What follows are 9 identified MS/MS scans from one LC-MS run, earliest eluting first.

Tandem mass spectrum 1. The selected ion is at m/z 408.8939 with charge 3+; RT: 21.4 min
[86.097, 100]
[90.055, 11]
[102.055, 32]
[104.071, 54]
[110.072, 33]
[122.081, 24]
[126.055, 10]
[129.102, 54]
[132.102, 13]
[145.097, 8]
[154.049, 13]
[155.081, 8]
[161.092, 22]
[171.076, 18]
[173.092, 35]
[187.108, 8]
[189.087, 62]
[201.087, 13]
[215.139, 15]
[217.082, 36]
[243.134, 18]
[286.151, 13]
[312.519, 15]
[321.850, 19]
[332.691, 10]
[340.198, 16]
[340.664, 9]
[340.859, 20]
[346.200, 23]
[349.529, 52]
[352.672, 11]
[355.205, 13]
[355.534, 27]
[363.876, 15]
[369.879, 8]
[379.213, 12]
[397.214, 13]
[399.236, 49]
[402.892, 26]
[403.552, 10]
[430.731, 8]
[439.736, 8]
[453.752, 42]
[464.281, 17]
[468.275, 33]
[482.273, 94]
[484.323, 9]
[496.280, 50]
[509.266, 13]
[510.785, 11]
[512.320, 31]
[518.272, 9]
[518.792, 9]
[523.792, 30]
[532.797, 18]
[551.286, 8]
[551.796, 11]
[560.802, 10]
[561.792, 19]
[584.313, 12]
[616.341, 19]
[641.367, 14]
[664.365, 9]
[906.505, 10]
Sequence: RELIEKGHTAA
Certainty: near certain
Formula: C52H89N17O17; Backbone bonds with an ion: 7 of 10; Residues the ladder does not order: R1-E2, K6-H8
Fragment assignments:
[86.097, 100] (imm L/I)
[90.055, 11] (y1)
[102.055, 32] (imm E)
[104.071, 54] (unknown)
[110.072, 33] (imm H)
[122.081, 24] (unknown)
[126.055, 10] (unknown)
[129.102, 54] (unknown)
[132.102, 13] (unknown)
[145.097, 8] (unknown)
[154.049, 13] (unknown)
[155.081, 8] (unknown)
[161.092, 22] (y2)
[171.076, 18] (unknown)
[173.092, 35] (unknown)
[187.108, 8] (unknown)
[189.087, 62] (unknown)
[201.087, 13] (unknown)
[215.139, 15] (unknown)
[217.082, 36] (unknown)
[243.134, 18] (unknown)
[286.151, 13] (b2)
[312.519, 15] (unknown)
[321.850, 19] (unknown)
[332.691, 10] (unknown)
[340.198, 16] (unknown)
[340.664, 9] (unknown)
[340.859, 20] (unknown)
[346.200, 23] (unknown)
[349.529, 52] (unknown)
[352.672, 11] (unknown)
[355.205, 13] (unknown)
[355.534, 27] (unknown)
[363.876, 15] (unknown)
[369.879, 8] (unknown)
[379.213, 12] (unknown)
[397.214, 13] (unknown)
[399.236, 49] (b3)
[402.892, 26] (precursor-H2O³⁺)
[403.552, 10] (unknown)
[430.731, 8] (unknown)
[439.736, 8] (unknown)
[453.752, 42] (unknown)
[464.281, 17] (unknown)
[468.275, 33] (unknown)
[482.273, 94] (b8²⁺)
[484.323, 9] (a4)
[496.280, 50] (unknown)
[509.266, 13] (unknown)
[510.785, 11] (unknown)
[512.320, 31] (b4)
[518.272, 9] (unknown)
[518.792, 9] (unknown)
[523.792, 30] (b9-H2O²⁺)
[532.797, 18] (b9²⁺)
[551.286, 8] (unknown)
[551.796, 11] (unknown)
[560.802, 10] (unknown)
[561.792, 19] (unknown)
[584.313, 12] (y6)
[616.341, 19] (unknown)
[641.367, 14] (b5)
[664.365, 9] (unknown)
[906.505, 10] (unknown)

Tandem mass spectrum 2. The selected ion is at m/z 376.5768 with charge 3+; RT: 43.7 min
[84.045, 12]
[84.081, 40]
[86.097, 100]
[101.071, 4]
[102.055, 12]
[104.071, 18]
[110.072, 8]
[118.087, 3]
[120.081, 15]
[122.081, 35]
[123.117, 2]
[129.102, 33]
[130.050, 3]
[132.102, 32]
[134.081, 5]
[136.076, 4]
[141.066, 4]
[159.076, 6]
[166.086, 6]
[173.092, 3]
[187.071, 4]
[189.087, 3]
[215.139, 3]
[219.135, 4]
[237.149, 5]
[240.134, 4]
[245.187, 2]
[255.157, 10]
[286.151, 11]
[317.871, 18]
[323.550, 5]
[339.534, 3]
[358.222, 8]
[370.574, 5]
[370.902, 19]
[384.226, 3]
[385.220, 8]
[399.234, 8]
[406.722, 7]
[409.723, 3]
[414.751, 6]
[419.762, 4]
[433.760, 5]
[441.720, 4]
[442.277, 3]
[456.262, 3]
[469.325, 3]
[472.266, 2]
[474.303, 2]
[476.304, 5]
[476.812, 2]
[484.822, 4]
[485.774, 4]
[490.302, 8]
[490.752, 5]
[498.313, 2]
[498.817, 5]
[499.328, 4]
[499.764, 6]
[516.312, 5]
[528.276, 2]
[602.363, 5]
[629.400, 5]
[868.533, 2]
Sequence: KEKLERVIL
Certainty: very likely
Formula: C51H94N14O14; Backbone bonds with an ion: 3 of 8; Residues the ladder does not order: K1-L4, E5-V7
Fragment assignments:
[84.045, 12] (imm E-H2O)
[84.081, 40] (imm K-NH3)
[86.097, 100] (imm L/I)
[101.071, 4] (unknown)
[102.055, 12] (imm E)
[104.071, 18] (unknown)
[110.072, 8] (unknown)
[118.087, 3] (unknown)
[120.081, 15] (unknown)
[122.081, 35] (unknown)
[123.117, 2] (unknown)
[129.102, 33] (unknown)
[130.050, 3] (unknown)
[132.102, 32] (y1)
[134.081, 5] (unknown)
[136.076, 4] (unknown)
[141.066, 4] (unknown)
[159.076, 6] (unknown)
[166.086, 6] (unknown)
[173.092, 3] (unknown)
[187.071, 4] (unknown)
[189.087, 3] (unknown)
[215.139, 3] (unknown)
[219.135, 4] (unknown)
[237.149, 5] (unknown)
[240.134, 4] (b2-H2O)
[245.187, 2] (y2)
[255.157, 10] (unknown)
[286.151, 11] (unknown)
[317.871, 18] (unknown)
[323.550, 5] (unknown)
[339.534, 3] (unknown)
[358.222, 8] (unknown)
[370.574, 5] (precursor-H2O³⁺)
[370.902, 19] (precursor-NH3³⁺)
[384.226, 3] (b6-NH3²⁺)
[385.220, 8] (ERV internal)
[399.234, 8] (LER internal)
[406.722, 7] (unknown)
[409.723, 3] (unknown)
[414.751, 6] (unknown)
[419.762, 4] (unknown)
[433.760, 5] (b7-NH3²⁺)
[441.720, 4] (unknown)
[442.277, 3] (b7²⁺)
[456.262, 3] (unknown)
[469.325, 3] (unknown)
[472.266, 2] (unknown)
[474.303, 2] (unknown)
[476.304, 5] (unknown)
[476.812, 2] (unknown)
[484.822, 4] (unknown)
[485.774, 4] (unknown)
[490.302, 8] (b8-NH3²⁺)
[490.752, 5] (unknown)
[498.313, 2] (unknown)
[498.817, 5] (b8²⁺)
[499.328, 4] (b4)
[499.764, 6] (unknown)
[516.312, 5] (unknown)
[528.276, 2] (unknown)
[602.363, 5] (unknown)
[629.400, 5] (y5)
[868.533, 2] (unknown)

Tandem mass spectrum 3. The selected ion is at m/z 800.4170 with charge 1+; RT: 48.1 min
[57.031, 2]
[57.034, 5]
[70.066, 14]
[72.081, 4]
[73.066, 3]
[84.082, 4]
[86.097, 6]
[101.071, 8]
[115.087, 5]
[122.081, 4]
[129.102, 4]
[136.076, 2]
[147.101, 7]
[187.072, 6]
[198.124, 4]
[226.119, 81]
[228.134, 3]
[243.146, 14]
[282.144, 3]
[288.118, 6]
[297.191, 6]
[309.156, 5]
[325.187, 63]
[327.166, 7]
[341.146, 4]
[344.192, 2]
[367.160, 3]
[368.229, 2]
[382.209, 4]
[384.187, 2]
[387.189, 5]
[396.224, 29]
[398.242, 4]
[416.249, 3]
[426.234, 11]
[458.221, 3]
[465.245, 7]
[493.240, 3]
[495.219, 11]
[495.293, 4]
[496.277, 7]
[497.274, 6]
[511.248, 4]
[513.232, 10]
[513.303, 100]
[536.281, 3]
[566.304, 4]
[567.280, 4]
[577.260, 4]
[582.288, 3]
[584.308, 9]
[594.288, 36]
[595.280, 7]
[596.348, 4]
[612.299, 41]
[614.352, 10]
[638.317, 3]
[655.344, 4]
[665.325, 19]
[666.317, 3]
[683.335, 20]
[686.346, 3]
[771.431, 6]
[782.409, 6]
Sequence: GETPQVAV
Certainty: near certain
Formula: C34H57N9O13; Backbone bonds with an ion: 6 of 7; Residues the ladder does not order: G1-E2
Fragment assignments:
[57.031, 2] (unknown)
[57.034, 5] (unknown)
[70.066, 14] (imm P)
[72.081, 4] (imm V)
[73.066, 3] (unknown)
[84.082, 4] (unknown)
[86.097, 6] (unknown)
[101.071, 8] (imm Q)
[115.087, 5] (unknown)
[122.081, 4] (unknown)
[129.102, 4] (unknown)
[136.076, 2] (unknown)
[147.101, 7] (unknown)
[187.072, 6] (b2)
[198.124, 4] (PQ-CO internal)
[226.119, 81] (PQ internal)
[228.134, 3] (QV internal)
[243.146, 14] (unknown)
[282.144, 3] (unknown)
[288.118, 6] (b3)
[297.191, 6] (unknown)
[309.156, 5] (TPQ-H2O internal)
[325.187, 63] (PQV internal)
[327.166, 7] (TPQ internal)
[341.146, 4] (unknown)
[344.192, 2] (unknown)
[367.160, 3] (b4-H2O)
[368.229, 2] (unknown)
[382.209, 4] (unknown)
[384.187, 2] (unknown)
[387.189, 5] (unknown)
[396.224, 29] (PQVA internal)
[398.242, 4] (y4-H2O)
[416.249, 3] (y4)
[426.234, 11] (TPQV internal)
[458.221, 3] (unknown)
[465.245, 7] (unknown)
[493.240, 3] (unknown)
[495.219, 11] (b5-H2O)
[495.293, 4] (unknown)
[496.277, 7] (y5-NH3)
[497.274, 6] (unknown)
[511.248, 4] (unknown)
[513.232, 10] (b5)
[513.303, 100] (y5)
[536.281, 3] (unknown)
[566.304, 4] (unknown)
[567.280, 4] (unknown)
[577.260, 4] (unknown)
[582.288, 3] (unknown)
[584.308, 9] (a6)
[594.288, 36] (b6-H2O)
[595.280, 7] (b6-NH3)
[596.348, 4] (y6-H2O)
[612.299, 41] (b6)
[614.352, 10] (y6)
[638.317, 3] (unknown)
[655.344, 4] (a7)
[665.325, 19] (b7-H2O)
[666.317, 3] (b7-NH3)
[683.335, 20] (b7)
[686.346, 3] (unknown)
[771.431, 6] (unknown)
[782.409, 6] (precursor-H2O)

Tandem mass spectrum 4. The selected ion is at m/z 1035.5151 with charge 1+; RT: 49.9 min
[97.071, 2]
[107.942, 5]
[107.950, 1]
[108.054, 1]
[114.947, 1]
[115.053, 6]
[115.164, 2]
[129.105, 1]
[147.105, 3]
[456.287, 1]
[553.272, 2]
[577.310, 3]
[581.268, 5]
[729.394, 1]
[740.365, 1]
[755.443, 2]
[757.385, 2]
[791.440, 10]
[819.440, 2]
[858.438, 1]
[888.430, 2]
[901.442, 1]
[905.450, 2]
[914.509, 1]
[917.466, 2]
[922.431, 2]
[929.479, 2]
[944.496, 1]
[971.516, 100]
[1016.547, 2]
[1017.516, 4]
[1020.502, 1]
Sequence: SELEAARM(+15.99)L
Certainty: very likely
Formula: C42H74N12O16S; Backbone bonds with an ion: 3 of 8; Residues the ladder does not order: S1-E2, L3-E4, A5-R7, M8-L9
Fragment assignments:
[97.071, 2] (unknown)
[107.942, 5] (unknown)
[107.950, 1] (unknown)
[108.054, 1] (unknown)
[114.947, 1] (unknown)
[115.053, 6] (unknown)
[115.164, 2] (unknown)
[129.105, 1] (unknown)
[147.105, 3] (unknown)
[456.287, 1] (unknown)
[553.272, 2] (unknown)
[577.310, 3] (y5)
[581.268, 5] (unknown)
[729.394, 1] (a7)
[740.365, 1] (b7-NH3)
[755.443, 2] (y7-CH4SO)
[757.385, 2] (b7)
[791.440, 10] (unknown)
[819.440, 2] (y7)
[858.438, 1] (unknown)
[888.430, 2] (unknown)
[901.442, 1] (unknown)
[905.450, 2] (unknown)
[914.509, 1] (unknown)
[917.466, 2] (unknown)
[922.431, 2] (unknown)
[929.479, 2] (unknown)
[944.496, 1] (unknown)
[971.516, 100] (precursor-CH4SO)
[1016.547, 2] (unknown)
[1017.516, 4] (precursor-H2O)
[1020.502, 1] (unknown)

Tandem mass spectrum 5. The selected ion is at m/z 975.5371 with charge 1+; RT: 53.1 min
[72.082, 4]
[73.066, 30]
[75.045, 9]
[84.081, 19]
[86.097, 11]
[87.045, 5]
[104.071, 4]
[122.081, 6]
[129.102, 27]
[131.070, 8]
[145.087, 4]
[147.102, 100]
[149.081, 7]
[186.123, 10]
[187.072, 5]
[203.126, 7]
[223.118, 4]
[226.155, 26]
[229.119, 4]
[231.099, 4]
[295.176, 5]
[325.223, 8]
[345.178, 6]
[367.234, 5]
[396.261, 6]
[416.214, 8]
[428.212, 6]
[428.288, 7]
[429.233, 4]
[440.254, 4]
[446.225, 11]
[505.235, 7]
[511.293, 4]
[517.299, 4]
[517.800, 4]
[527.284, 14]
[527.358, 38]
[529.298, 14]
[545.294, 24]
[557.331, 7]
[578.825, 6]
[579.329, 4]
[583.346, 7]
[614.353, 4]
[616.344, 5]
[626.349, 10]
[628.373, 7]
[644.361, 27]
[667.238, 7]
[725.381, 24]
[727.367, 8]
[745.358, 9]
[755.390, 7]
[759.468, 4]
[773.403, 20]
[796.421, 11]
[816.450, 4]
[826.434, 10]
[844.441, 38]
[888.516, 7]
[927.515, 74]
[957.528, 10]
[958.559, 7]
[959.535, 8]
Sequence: SEKTVVEAL
Certainty: near certain
Formula: C42H74N10O16; Backbone bonds with an ion: 7 of 8; Residues the ladder does not order: S1-E2
Fragment assignments:
[72.082, 4] (imm V)
[73.066, 30] (unknown)
[75.045, 9] (unknown)
[84.081, 19] (imm K-NH3)
[86.097, 11] (imm L/I)
[87.045, 5] (unknown)
[104.071, 4] (unknown)
[122.081, 6] (unknown)
[129.102, 27] (unknown)
[131.070, 8] (unknown)
[145.087, 4] (unknown)
[147.102, 100] (unknown)
[149.081, 7] (unknown)
[186.123, 10] (unknown)
[187.072, 5] (unknown)
[203.126, 7] (unknown)
[223.118, 4] (unknown)
[226.155, 26] (unknown)
[229.119, 4] (unknown)
[231.099, 4] (unknown)
[295.176, 5] (unknown)
[325.223, 8] (unknown)
[345.178, 6] (b3)
[367.234, 5] (unknown)
[396.261, 6] (unknown)
[416.214, 8] (unknown)
[428.212, 6] (b4-H2O)
[428.288, 7] (KTVV internal)
[429.233, 4] (TVVE internal)
[440.254, 4] (unknown)
[446.225, 11] (b4)
[505.235, 7] (unknown)
[511.293, 4] (unknown)
[517.299, 4] (a5)
[517.800, 4] (unknown)
[527.284, 14] (b5-H2O)
[527.358, 38] (unknown)
[529.298, 14] (unknown)
[545.294, 24] (b5)
[557.331, 7] (unknown)
[578.825, 6] (unknown)
[579.329, 4] (unknown)
[583.346, 7] (unknown)
[614.353, 4] (unknown)
[616.344, 5] (unknown)
[626.349, 10] (b6-H2O)
[628.373, 7] (unknown)
[644.361, 27] (b6)
[667.238, 7] (unknown)
[725.381, 24] (unknown)
[727.367, 8] (unknown)
[745.358, 9] (unknown)
[755.390, 7] (b7-H2O)
[759.468, 4] (y7)
[773.403, 20] (b7)
[796.421, 11] (unknown)
[816.450, 4] (a8)
[826.434, 10] (b8-H2O)
[844.441, 38] (b8)
[888.516, 7] (unknown)
[927.515, 74] (unknown)
[957.528, 10] (precursor-H2O)
[958.559, 7] (unknown)
[959.535, 8] (unknown)

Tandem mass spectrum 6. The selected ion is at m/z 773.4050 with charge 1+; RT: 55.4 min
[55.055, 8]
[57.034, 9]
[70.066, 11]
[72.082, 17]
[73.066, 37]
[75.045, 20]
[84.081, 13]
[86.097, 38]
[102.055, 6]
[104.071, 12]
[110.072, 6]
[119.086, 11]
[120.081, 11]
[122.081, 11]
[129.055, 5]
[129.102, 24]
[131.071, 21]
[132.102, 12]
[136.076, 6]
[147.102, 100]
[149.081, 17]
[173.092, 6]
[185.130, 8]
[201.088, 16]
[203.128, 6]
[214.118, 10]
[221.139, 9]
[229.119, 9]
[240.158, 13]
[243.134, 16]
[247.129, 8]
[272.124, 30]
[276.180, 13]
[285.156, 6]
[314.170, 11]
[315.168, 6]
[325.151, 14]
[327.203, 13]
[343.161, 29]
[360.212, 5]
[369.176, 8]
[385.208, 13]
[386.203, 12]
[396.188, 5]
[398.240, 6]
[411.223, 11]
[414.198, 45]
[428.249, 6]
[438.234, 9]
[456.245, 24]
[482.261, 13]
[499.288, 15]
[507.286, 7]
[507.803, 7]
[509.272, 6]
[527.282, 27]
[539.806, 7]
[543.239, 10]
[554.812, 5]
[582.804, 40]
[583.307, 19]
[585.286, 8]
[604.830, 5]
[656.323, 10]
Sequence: AEAAALEV
Certainty: very likely
Formula: C33H56N8O13; Backbone bonds with an ion: 6 of 7; Residues the ladder does not order: A1-E2
Fragment assignments:
[55.055, 8] (unknown)
[57.034, 9] (unknown)
[70.066, 11] (unknown)
[72.082, 17] (imm V)
[73.066, 37] (unknown)
[75.045, 20] (unknown)
[84.081, 13] (unknown)
[86.097, 38] (imm L/I)
[102.055, 6] (imm E)
[104.071, 12] (unknown)
[110.072, 6] (unknown)
[119.086, 11] (unknown)
[120.081, 11] (unknown)
[122.081, 11] (unknown)
[129.055, 5] (unknown)
[129.102, 24] (unknown)
[131.071, 21] (unknown)
[132.102, 12] (unknown)
[136.076, 6] (unknown)
[147.102, 100] (unknown)
[149.081, 17] (unknown)
[173.092, 6] (a2)
[185.130, 8] (unknown)
[201.088, 16] (b2)
[203.128, 6] (unknown)
[214.118, 10] (AAA internal)
[221.139, 9] (unknown)
[229.119, 9] (y2-H2O)
[240.158, 13] (unknown)
[243.134, 16] (unknown)
[247.129, 8] (y2)
[272.124, 30] (b3)
[276.180, 13] (unknown)
[285.156, 6] (unknown)
[314.170, 11] (ALE internal)
[315.168, 6] (a4)
[325.151, 14] (b4-H2O)
[327.203, 13] (AAAL internal)
[343.161, 29] (b4)
[360.212, 5] (y3)
[369.176, 8] (unknown)
[385.208, 13] (AALE internal)
[386.203, 12] (a5)
[396.188, 5] (b5-H2O)
[398.240, 6] (unknown)
[411.223, 11] (unknown)
[414.198, 45] (b5)
[428.249, 6] (unknown)
[438.234, 9] (unknown)
[456.245, 24] (unknown)
[482.261, 13] (unknown)
[499.288, 15] (a6)
[507.286, 7] (unknown)
[507.803, 7] (unknown)
[509.272, 6] (b6-H2O)
[527.282, 27] (b6)
[539.806, 7] (unknown)
[543.239, 10] (unknown)
[554.812, 5] (unknown)
[582.804, 40] (unknown)
[583.307, 19] (unknown)
[585.286, 8] (unknown)
[604.830, 5] (unknown)
[656.323, 10] (b7)

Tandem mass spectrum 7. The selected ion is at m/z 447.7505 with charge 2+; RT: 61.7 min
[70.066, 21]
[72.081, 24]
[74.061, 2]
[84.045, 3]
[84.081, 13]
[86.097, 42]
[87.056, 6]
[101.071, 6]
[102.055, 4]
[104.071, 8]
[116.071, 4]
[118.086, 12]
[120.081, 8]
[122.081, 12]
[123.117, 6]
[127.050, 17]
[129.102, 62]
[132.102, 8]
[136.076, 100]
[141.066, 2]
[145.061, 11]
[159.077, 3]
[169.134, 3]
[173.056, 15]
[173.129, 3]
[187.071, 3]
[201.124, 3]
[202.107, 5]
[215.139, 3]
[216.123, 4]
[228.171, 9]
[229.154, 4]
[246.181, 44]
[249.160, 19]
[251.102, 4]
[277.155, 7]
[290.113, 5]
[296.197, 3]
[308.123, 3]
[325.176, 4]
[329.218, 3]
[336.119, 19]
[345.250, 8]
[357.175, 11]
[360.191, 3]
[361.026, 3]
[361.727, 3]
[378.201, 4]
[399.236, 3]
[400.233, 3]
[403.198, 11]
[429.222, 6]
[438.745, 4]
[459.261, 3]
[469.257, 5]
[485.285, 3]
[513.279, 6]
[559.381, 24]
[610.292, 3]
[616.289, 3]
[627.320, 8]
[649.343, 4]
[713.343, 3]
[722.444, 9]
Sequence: GDYITVKV
Certainty: very likely
Formula: C41H67N9O13; Backbone bonds with an ion: 5 of 7; Residues the ladder does not order: G1-D2, I4-T5
Fragment assignments:
[70.066, 21] (unknown)
[72.081, 24] (imm V)
[74.061, 2] (imm T)
[84.045, 3] (unknown)
[84.081, 13] (imm K-NH3)
[86.097, 42] (imm L/I)
[87.056, 6] (unknown)
[101.071, 6] (unknown)
[102.055, 4] (unknown)
[104.071, 8] (unknown)
[116.071, 4] (unknown)
[118.086, 12] (y1)
[120.081, 8] (unknown)
[122.081, 12] (unknown)
[123.117, 6] (unknown)
[127.050, 17] (unknown)
[129.102, 62] (unknown)
[132.102, 8] (unknown)
[136.076, 100] (imm Y)
[141.066, 2] (unknown)
[145.061, 11] (a2)
[159.077, 3] (unknown)
[169.134, 3] (unknown)
[173.056, 15] (b2)
[173.129, 3] (TV-CO internal)
[187.071, 3] (unknown)
[201.124, 3] (TV internal)
[202.107, 5] (unknown)
[215.139, 3] (y4-NH3²⁺)
[216.123, 4] (unknown)
[228.171, 9] (y2-H2O)
[229.154, 4] (y2-NH3)
[246.181, 44] (y2)
[249.160, 19] (YI-CO internal)
[251.102, 4] (unknown)
[277.155, 7] (YI internal)
[290.113, 5] (unknown)
[296.197, 3] (unknown)
[308.123, 3] (a3)
[325.176, 4] (unknown)
[329.218, 3] (TVK internal)
[336.119, 19] (b3)
[345.250, 8] (y3)
[357.175, 11] (unknown)
[360.191, 3] (YIT-H2O internal)
[361.026, 3] (unknown)
[361.727, 3] (y6²⁺)
[378.201, 4] (YIT internal)
[399.236, 3] (unknown)
[400.233, 3] (unknown)
[403.198, 11] (unknown)
[429.222, 6] (unknown)
[438.745, 4] (precursor-H2O²⁺)
[459.261, 3] (unknown)
[469.257, 5] (unknown)
[485.285, 3] (unknown)
[513.279, 6] (unknown)
[559.381, 24] (y5)
[610.292, 3] (unknown)
[616.289, 3] (unknown)
[627.320, 8] (unknown)
[649.343, 4] (unknown)
[713.343, 3] (unknown)
[722.444, 9] (y6)
Likely interfering peptide: REINNPM(+15.99)FRF (3+), giving b3 399.24, y3 469.26, b4 513.28, y4 616.29, b5 627.32, y5 713.34

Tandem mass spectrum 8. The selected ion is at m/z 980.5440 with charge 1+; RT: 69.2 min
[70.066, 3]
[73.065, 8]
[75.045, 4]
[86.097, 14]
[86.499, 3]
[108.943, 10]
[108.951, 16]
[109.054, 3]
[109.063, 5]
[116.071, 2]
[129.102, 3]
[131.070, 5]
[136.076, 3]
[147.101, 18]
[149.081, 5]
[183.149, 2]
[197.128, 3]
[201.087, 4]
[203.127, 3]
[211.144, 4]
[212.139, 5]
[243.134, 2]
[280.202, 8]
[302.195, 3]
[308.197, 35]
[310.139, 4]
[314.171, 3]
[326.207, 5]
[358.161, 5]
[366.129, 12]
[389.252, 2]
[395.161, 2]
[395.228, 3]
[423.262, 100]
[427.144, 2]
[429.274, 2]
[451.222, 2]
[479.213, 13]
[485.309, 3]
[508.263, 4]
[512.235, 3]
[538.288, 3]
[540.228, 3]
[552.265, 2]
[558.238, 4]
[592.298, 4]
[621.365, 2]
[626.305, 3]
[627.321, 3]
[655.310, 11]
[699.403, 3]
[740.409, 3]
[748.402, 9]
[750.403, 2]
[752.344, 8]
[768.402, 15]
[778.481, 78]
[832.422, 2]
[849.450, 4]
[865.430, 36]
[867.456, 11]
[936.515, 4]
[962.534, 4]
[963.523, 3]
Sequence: SDYIIRTL
Certainty: near certain
Formula: C44H73N11O14; Backbone bonds with an ion: 6 of 7; Residues the ladder does not order: S1-D2
Fragment assignments:
[70.066, 3] (unknown)
[73.065, 8] (unknown)
[75.045, 4] (unknown)
[86.097, 14] (imm L/I)
[86.499, 3] (unknown)
[108.943, 10] (unknown)
[108.951, 16] (unknown)
[109.054, 3] (unknown)
[109.063, 5] (unknown)
[116.071, 2] (unknown)
[129.102, 3] (unknown)
[131.070, 5] (unknown)
[136.076, 3] (imm Y)
[147.101, 18] (unknown)
[149.081, 5] (unknown)
[183.149, 2] (unknown)
[197.128, 3] (unknown)
[201.087, 4] (unknown)
[203.127, 3] (unknown)
[211.144, 4] (unknown)
[212.139, 5] (unknown)
[243.134, 2] (unknown)
[280.202, 8] (unknown)
[302.195, 3] (unknown)
[308.197, 35] (unknown)
[310.139, 4] (unknown)
[314.171, 3] (unknown)
[326.207, 5] (unknown)
[358.161, 5] (unknown)
[366.129, 12] (b3)
[389.252, 2] (y3)
[395.161, 2] (unknown)
[395.228, 3] (unknown)
[423.262, 100] (unknown)
[427.144, 2] (unknown)
[429.274, 2] (unknown)
[451.222, 2] (a4)
[479.213, 13] (b4)
[485.309, 3] (y4-NH3)
[508.263, 4] (unknown)
[512.235, 3] (unknown)
[538.288, 3] (unknown)
[540.228, 3] (unknown)
[552.265, 2] (unknown)
[558.238, 4] (unknown)
[592.298, 4] (b5)
[621.365, 2] (unknown)
[626.305, 3] (unknown)
[627.321, 3] (unknown)
[655.310, 11] (unknown)
[699.403, 3] (unknown)
[740.409, 3] (unknown)
[748.402, 9] (b6)
[750.403, 2] (unknown)
[752.344, 8] (unknown)
[768.402, 15] (unknown)
[778.481, 78] (y6)
[832.422, 2] (b7-NH3)
[849.450, 4] (b7)
[865.430, 36] (unknown)
[867.456, 11] (unknown)
[936.515, 4] (unknown)
[962.534, 4] (precursor-H2O)
[963.523, 3] (precursor-NH3)
Likely interfering peptide: AEIEDPPIP (1+), giving y1 116.07, b2 201.09, b3 314.17, y3 326.21, y4 423.26, y5 538.29, b5 558.24, b7 752.34, b8 865.43

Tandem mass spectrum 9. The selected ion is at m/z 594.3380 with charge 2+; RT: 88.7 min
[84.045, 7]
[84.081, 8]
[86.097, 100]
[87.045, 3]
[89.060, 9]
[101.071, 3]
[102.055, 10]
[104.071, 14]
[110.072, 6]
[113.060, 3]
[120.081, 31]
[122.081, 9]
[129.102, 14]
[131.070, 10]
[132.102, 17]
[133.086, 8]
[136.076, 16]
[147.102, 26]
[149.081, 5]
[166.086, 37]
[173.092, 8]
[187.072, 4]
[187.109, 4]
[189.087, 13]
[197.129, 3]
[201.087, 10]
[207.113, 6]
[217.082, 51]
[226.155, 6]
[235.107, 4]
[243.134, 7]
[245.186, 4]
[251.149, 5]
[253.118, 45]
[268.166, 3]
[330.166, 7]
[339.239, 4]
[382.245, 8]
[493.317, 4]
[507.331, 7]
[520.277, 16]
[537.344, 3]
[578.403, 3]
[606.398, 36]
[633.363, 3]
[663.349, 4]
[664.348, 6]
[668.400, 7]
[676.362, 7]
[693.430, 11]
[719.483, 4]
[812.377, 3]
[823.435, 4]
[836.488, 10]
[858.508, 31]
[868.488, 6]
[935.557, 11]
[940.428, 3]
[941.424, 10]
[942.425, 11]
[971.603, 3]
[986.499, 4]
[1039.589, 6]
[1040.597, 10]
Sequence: SEIPKLPAVSF
Certainty: near certain
Formula: C56H90N12O16; Backbone bonds with an ion: 7 of 10; Residues the ladder does not order: S1-E2, P4-K5, P7-A8
Fragment assignments:
[84.045, 7] (imm E-H2O)
[84.081, 8] (imm K-NH3)
[86.097, 100] (imm L/I)
[87.045, 3] (unknown)
[89.060, 9] (unknown)
[101.071, 3] (unknown)
[102.055, 10] (imm E)
[104.071, 14] (unknown)
[110.072, 6] (unknown)
[113.060, 3] (unknown)
[120.081, 31] (imm F)
[122.081, 9] (unknown)
[129.102, 14] (unknown)
[131.070, 10] (unknown)
[132.102, 17] (unknown)
[133.086, 8] (unknown)
[136.076, 16] (unknown)
[147.102, 26] (unknown)
[149.081, 5] (unknown)
[166.086, 37] (y1)
[173.092, 8] (unknown)
[187.072, 4] (unknown)
[187.109, 4] (VS internal)
[189.087, 13] (a2)
[197.129, 3] (unknown)
[201.087, 10] (unknown)
[207.113, 6] (unknown)
[217.082, 51] (b2)
[226.155, 6] (PK internal)
[235.107, 4] (y2-H2O)
[243.134, 7] (EI internal)
[245.186, 4] (unknown)
[251.149, 5] (unknown)
[253.118, 45] (y2)
[268.166, 3] (PAV internal)
[330.166, 7] (b3)
[339.239, 4] (IPK internal)
[382.245, 8] (unknown)
[493.317, 4] (unknown)
[507.331, 7] (PKLPA internal)
[520.277, 16] (y5)
[537.344, 3] (unknown)
[578.403, 3] (unknown)
[606.398, 36] (PKLPAV internal)
[633.363, 3] (y6)
[663.349, 4] (unknown)
[664.348, 6] (unknown)
[668.400, 7] (b6)
[676.362, 7] (unknown)
[693.430, 11] (unknown)
[719.483, 4] (unknown)
[812.377, 3] (unknown)
[823.435, 4] (unknown)
[836.488, 10] (b8)
[858.508, 31] (y8)
[868.488, 6] (unknown)
[935.557, 11] (b9)
[940.428, 3] (unknown)
[941.424, 10] (unknown)
[942.425, 11] (unknown)
[971.603, 3] (unknown)
[986.499, 4] (unknown)
[1039.589, 6] (unknown)
[1040.597, 10] (unknown)

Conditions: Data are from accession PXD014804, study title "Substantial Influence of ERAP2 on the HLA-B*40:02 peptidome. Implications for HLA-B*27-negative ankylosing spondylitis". Organism(s): Homo sapiens. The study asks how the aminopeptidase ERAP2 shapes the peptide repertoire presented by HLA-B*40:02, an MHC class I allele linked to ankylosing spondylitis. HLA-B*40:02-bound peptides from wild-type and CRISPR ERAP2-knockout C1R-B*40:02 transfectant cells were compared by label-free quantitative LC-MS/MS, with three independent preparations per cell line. Sample conditions: strain: HMy2.C1R transfected with HLA-B*40:02; material: B lymphoblastoid cells; extract: HLA class I-bound peptides (W6/32 immunoaffinity, acid elution). The samples were not digested with a protease. For these measurements the instrument was Q Exactive and fragmentation was done by HCD.